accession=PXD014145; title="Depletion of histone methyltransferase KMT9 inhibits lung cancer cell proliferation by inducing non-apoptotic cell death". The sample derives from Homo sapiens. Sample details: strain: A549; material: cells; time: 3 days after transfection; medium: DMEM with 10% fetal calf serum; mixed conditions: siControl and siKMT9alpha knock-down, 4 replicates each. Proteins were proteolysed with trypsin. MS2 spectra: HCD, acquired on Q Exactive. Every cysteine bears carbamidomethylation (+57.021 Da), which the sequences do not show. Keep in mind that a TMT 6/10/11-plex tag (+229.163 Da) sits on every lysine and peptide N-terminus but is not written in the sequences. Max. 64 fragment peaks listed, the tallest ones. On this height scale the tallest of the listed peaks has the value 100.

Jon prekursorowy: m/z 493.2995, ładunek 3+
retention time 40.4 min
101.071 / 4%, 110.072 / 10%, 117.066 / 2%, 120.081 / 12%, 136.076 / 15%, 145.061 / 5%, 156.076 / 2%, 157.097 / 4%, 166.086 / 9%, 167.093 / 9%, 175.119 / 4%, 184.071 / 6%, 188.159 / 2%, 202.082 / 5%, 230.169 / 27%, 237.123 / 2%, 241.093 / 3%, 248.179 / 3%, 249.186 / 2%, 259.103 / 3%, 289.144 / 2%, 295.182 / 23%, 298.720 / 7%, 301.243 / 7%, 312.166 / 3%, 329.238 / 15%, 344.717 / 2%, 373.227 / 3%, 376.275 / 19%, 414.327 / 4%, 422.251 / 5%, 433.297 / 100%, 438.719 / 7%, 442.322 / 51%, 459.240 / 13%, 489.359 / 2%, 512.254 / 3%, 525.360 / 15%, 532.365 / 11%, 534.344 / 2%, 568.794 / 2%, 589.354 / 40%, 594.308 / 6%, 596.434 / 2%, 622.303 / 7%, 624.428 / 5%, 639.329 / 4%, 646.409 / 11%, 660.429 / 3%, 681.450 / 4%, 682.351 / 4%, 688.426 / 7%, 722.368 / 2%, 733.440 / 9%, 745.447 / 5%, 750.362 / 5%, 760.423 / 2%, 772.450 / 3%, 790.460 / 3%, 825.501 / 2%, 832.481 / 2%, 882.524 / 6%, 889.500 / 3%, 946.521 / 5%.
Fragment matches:
433.30  y2
442.32  b2
589.35  b3
230.17  tag ion
376.28  y1
329.24  b1
525.36  b3-CH4SO
646.41  y5
532.37  y3
733.44  y6
688.43  b4
301.24  a1
184.07  GSG-H2O internal
882.52  b8-CH4SO
946.52  b8
202.08  GSG internal
624.43  b4-CH4SO
145.06  GS internal
745.45  b5
414.33  a2
681.45  b5-CH4SO
157.10  VG internal
790.46  y7
660.43  a4
259.10  GSGG internal
772.45  y7-H2O
889.50  b7
832.48  b6
825.50  b7-CH4SO
117.07  GS-CO internal
Rank 1: VIM(ox)VGSGGVGK
Match confidence: 99%
Modified residues: oxidation on M3 | Calculated monoisotopic mass: 1476.8740 Da | Bonds covered: 10 of 10 | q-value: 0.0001 | Order taken from the database: none